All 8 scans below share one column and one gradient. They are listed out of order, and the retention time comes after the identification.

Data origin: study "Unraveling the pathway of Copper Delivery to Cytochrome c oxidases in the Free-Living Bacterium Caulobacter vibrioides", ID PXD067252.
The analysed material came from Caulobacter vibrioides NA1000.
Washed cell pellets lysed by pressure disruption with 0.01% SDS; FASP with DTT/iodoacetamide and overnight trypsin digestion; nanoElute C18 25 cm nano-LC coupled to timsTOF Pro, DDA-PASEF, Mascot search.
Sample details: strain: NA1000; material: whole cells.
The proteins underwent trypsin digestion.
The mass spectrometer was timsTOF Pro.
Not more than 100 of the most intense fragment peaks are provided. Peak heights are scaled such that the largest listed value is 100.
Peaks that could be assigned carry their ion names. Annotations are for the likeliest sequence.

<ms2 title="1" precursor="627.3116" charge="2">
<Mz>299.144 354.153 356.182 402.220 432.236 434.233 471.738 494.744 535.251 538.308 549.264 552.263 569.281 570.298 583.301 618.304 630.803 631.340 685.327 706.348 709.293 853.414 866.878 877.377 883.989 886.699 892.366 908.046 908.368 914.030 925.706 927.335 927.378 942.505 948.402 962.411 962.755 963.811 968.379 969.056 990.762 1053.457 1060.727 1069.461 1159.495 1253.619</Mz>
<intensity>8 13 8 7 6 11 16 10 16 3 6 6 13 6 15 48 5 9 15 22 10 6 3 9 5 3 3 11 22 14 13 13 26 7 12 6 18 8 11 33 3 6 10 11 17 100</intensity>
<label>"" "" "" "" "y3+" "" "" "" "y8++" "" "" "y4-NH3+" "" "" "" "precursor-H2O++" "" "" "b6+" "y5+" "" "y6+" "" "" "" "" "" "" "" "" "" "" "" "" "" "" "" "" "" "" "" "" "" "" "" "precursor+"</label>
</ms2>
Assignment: ALESFHHAWR (confident)
RT: 24.2 min

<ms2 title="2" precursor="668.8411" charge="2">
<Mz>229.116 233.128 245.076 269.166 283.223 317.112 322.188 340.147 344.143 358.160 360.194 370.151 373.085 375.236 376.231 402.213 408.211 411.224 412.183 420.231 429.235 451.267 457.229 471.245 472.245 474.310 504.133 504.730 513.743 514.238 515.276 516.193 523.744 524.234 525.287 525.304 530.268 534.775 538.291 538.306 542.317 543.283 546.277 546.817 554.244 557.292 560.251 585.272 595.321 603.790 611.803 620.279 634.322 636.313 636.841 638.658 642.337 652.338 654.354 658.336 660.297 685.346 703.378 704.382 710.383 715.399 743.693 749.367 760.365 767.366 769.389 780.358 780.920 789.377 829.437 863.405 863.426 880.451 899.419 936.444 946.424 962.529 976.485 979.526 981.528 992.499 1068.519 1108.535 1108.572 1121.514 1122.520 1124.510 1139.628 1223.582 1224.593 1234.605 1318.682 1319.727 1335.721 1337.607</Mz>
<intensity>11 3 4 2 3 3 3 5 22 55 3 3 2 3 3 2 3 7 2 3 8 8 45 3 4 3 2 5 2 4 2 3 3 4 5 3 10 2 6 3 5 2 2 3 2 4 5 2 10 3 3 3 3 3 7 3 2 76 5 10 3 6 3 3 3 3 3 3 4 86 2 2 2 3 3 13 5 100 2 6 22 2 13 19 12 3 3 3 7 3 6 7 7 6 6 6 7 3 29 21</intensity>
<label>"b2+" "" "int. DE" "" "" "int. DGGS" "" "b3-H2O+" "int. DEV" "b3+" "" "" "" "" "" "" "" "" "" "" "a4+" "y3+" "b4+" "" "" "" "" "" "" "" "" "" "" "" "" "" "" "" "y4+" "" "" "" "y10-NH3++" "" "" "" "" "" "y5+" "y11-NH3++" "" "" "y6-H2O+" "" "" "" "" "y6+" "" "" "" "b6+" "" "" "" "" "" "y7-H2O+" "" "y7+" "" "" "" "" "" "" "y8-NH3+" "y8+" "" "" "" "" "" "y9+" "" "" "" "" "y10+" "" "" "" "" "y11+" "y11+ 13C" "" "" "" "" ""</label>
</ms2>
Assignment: IDEVLDGGSLYR (confident)
Probably mixed in: LVM[Oxidation]LC[Carbamidomethyl]NDVSLR, 2+, precursor 668.34. Ions: 360.19 -> b3+ | 375.24 -> y3+ | 703.38 -> y6+ | 863.41 -> y7+ | 976.49 -> y8+
RT: 34.4 min

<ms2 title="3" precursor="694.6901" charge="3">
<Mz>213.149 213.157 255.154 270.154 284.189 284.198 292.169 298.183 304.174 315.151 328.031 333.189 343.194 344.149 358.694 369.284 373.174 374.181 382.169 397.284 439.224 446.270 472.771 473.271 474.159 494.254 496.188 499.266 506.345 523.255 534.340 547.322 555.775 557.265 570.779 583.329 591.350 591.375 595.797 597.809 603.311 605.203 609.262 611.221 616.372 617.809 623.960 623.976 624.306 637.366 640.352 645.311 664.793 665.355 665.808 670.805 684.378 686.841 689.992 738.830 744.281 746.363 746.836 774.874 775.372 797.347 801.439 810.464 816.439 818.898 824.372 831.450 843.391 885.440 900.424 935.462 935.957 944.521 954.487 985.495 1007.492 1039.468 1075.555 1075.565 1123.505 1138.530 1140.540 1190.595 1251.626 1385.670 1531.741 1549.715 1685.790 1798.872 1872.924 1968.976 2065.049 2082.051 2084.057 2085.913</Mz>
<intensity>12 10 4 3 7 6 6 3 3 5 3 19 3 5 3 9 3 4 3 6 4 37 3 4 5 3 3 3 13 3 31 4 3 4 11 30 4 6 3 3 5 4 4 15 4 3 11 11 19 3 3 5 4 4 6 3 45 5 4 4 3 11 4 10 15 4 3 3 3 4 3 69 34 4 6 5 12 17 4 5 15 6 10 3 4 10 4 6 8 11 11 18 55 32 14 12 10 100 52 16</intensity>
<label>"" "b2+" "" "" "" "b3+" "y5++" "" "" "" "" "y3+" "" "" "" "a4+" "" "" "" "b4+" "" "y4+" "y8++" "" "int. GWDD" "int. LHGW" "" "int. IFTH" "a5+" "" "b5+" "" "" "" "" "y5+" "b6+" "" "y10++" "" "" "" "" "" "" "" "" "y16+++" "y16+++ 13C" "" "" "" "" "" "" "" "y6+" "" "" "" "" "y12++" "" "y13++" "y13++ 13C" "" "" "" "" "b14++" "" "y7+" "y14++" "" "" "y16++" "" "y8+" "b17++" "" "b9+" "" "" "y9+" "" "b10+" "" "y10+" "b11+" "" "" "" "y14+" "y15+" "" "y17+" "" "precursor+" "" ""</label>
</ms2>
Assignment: LVALHGWDDMIFTHISAR (confident)
RT: 43.0 min

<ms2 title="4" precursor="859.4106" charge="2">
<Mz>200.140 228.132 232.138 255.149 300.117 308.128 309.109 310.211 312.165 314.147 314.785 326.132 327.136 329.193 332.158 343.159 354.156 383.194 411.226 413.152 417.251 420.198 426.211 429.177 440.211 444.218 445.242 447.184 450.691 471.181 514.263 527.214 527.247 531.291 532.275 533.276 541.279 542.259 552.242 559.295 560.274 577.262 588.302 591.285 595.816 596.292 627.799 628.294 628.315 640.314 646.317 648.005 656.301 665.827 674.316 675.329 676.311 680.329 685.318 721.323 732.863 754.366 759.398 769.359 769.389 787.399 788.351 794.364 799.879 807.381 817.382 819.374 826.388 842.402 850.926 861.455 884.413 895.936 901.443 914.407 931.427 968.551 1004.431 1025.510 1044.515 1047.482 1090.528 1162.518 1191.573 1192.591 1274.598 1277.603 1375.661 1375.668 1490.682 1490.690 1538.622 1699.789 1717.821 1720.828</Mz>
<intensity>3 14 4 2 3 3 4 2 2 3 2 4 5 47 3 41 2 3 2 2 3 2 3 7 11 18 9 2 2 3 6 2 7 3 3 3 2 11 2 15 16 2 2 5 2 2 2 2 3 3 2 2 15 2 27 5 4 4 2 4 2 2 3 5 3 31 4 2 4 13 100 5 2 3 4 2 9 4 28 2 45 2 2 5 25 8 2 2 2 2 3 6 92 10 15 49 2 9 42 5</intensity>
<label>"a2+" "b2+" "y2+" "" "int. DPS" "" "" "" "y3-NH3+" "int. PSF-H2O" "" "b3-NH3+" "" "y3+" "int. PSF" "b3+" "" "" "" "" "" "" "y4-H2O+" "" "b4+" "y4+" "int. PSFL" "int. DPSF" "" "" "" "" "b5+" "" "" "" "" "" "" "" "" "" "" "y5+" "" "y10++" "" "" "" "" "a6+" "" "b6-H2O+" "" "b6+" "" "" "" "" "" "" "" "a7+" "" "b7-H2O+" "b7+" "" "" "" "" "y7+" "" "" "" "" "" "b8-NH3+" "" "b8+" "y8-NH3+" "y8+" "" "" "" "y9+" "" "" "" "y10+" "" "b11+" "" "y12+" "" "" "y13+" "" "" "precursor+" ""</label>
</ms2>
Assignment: NIDPSFLNPEFDPGR (confident)
RT: 40.6 min

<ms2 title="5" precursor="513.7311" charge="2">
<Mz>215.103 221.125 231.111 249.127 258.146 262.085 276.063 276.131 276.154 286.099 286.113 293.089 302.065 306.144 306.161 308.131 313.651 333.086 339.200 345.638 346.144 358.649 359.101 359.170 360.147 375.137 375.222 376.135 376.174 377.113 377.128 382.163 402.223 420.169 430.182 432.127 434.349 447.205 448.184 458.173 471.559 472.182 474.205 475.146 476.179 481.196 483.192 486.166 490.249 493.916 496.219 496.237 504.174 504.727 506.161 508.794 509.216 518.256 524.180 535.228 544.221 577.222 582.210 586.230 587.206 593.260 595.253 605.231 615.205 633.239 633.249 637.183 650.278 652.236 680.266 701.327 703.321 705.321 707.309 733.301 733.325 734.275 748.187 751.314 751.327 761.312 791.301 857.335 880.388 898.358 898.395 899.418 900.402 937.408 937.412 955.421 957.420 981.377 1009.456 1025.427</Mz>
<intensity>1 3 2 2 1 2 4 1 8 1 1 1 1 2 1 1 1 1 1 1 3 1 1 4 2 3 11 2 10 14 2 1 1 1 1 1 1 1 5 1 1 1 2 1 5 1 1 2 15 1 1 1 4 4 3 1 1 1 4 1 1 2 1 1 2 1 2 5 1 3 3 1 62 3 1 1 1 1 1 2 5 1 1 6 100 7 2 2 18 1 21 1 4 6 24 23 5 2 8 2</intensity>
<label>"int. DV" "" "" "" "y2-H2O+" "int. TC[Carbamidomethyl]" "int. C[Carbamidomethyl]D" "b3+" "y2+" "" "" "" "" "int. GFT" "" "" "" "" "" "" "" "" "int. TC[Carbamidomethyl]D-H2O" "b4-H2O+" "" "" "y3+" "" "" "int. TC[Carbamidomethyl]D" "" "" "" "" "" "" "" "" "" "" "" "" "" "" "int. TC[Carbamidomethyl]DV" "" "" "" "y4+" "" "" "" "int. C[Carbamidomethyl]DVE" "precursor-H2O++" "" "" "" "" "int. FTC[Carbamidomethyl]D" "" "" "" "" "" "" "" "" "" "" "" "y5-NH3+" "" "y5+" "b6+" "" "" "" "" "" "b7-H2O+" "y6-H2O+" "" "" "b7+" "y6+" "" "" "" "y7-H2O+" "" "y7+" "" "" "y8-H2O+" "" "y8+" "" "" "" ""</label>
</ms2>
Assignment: AGFTC[Carbamidomethyl]DVEK (confident)
RT: 21.1 min

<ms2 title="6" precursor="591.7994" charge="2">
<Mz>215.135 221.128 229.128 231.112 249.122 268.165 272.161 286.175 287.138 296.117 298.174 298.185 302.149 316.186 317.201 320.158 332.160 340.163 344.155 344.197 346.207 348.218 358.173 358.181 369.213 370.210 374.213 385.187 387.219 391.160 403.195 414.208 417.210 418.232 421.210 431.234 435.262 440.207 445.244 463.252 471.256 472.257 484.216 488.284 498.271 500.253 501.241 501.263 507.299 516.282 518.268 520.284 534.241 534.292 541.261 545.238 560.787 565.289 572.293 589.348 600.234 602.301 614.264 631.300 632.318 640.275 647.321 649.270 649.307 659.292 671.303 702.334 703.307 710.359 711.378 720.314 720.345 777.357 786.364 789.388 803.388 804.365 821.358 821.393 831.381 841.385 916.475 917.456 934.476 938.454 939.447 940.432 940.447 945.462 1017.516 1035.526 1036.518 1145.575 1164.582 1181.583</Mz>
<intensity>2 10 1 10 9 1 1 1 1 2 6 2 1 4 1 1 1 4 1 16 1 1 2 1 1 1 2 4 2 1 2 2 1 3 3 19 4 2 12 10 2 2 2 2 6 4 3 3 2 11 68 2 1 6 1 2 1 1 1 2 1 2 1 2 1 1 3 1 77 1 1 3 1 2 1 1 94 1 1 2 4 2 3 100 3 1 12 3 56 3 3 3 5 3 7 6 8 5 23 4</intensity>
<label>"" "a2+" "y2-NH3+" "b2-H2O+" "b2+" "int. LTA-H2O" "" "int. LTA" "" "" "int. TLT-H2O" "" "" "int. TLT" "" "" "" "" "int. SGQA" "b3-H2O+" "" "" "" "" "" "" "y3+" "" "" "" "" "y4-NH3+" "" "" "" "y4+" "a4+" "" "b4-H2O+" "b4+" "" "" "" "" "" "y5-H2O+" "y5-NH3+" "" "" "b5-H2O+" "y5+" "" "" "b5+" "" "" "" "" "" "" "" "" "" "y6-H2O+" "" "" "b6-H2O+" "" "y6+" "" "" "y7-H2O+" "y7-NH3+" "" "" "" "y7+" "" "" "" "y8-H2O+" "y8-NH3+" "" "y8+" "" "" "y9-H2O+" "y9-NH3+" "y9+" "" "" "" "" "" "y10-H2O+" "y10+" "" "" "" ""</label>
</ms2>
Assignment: FTLTAMSGQAR (confident)
RT: 32.2 min

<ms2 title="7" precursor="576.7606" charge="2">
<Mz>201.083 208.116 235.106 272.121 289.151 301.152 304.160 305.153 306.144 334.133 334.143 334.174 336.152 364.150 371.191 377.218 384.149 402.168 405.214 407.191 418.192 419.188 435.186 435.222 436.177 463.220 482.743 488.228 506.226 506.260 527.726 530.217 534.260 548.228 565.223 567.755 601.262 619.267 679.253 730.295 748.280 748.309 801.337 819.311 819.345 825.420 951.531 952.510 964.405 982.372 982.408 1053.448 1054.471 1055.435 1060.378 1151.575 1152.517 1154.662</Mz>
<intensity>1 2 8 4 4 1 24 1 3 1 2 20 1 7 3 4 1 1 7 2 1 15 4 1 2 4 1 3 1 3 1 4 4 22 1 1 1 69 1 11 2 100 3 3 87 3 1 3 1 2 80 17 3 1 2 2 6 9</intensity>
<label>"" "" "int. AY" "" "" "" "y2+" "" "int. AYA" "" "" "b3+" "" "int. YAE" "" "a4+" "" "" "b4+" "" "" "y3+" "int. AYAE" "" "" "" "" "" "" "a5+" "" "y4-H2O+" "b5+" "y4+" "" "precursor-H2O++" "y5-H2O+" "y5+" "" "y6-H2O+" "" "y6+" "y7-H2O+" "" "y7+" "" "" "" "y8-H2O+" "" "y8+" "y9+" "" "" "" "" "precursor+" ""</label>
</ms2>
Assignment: VAYAEAEDER (confident)
RT: 17.6 min

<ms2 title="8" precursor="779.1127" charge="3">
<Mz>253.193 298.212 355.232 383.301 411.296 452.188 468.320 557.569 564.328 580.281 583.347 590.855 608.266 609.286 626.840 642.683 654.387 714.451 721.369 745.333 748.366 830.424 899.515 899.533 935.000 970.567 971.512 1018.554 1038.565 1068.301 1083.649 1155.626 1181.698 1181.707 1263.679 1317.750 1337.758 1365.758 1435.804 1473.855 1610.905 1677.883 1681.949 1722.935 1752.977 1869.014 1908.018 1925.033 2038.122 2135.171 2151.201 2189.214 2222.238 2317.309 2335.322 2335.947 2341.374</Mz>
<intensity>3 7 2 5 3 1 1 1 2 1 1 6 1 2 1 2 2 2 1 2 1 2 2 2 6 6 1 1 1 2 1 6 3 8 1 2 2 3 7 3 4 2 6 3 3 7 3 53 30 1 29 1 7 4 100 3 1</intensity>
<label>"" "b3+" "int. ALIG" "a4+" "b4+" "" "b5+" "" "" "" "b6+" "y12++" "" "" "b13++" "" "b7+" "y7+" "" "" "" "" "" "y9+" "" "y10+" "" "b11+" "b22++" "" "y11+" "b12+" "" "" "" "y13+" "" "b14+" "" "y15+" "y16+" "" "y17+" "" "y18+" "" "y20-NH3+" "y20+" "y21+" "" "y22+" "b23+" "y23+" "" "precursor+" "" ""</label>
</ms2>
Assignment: LALIGDAAHGVHPIAGQGLNLGLK (confident)
RT: 39.4 min